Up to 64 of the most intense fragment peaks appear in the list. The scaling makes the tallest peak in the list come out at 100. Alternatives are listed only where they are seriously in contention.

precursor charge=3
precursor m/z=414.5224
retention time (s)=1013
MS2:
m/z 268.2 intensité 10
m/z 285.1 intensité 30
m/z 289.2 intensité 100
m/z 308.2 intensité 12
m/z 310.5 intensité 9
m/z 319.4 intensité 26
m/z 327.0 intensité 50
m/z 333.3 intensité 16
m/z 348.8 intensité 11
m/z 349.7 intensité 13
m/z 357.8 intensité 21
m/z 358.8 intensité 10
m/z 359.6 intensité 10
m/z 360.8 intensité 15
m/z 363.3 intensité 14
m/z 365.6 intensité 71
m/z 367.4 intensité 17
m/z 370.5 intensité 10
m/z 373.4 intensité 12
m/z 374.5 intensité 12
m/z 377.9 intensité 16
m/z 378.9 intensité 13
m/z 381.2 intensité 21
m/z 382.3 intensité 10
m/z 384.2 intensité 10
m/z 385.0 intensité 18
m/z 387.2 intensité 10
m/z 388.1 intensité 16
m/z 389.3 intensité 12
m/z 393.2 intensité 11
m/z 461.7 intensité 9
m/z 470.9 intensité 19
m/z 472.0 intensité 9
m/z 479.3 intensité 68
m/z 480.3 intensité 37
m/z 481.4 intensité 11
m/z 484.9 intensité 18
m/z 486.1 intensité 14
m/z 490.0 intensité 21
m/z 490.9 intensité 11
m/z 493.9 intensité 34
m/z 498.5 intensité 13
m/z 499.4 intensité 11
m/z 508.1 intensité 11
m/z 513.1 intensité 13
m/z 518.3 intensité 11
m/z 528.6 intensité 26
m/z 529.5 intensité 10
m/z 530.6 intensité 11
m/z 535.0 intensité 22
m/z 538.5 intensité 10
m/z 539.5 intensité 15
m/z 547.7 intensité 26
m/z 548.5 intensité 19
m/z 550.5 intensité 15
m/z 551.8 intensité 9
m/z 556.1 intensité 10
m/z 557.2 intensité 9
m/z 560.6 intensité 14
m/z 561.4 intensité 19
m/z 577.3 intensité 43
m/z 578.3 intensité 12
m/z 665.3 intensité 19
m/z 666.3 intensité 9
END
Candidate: FHNEHPSSMR (secure, 98%)
Theoretical neutral mass: 1240.5407 Da
Precursor error: +3.7 ppm
Matched intensity: 37%
Bond coverage: 6 of 9
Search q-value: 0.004
Order not shown by the fragments: N3-E4, S8-R10
Peak labels: b2 (285.1), y5++ (289.2), b5++ (333.3), y6++ (357.8), y9+++ (365.6), y3 (393.2), y8++ (479.3), y4 (480.3), y4 isotope (481.4), y5 (577.3), y5 isotope (578.3), b5 (665.3), b5 isotope (666.3)

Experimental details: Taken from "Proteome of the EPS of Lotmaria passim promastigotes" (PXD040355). Late-log promastigotes were incubated 16 h in serum-free BHT. The supernatant was filtered and ultracentrifuged at 100,000 x g. The pellet was concentrated by short SDS-PAGE, in-gel trypsin digested, desalted on C18, and analysed by reversed-phase LC-MS/MS on an LTQ Orbitrap Velos. The sample: organism: Lotmaria passim; material: extracellular polymeric substances with extracellular vesicles from promastigotes; time: late-log phase; extract: 100,000 x g ultracentrifugation pellet, in-gel trypsin digest. The digesting enzyme was trypsin. Acquisition: CID on LTQ Orbitrap Velos. Fragment tolerance: 0.5 m/z.